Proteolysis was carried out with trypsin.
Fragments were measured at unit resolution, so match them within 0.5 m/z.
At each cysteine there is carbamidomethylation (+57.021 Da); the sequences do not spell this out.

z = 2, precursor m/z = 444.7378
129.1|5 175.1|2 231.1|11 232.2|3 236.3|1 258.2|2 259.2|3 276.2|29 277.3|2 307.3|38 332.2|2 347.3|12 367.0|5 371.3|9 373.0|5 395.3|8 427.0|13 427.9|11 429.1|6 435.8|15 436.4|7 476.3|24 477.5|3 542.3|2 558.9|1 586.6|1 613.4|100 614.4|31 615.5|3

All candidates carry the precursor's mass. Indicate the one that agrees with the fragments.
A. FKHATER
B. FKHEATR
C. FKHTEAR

Option B.

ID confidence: 99%
Assigned peaks: 347.3 y3, 476.3 y4, 613.4 y5, 371.3 y6(2+), 542.3 b4, 395.3 b3-18, 276.2 y2 or b2, 307.3 y5(2+) or b5(2+), 435.8 parent-18(2+), 477.5 y4 M+1, 614.4 y5 M+1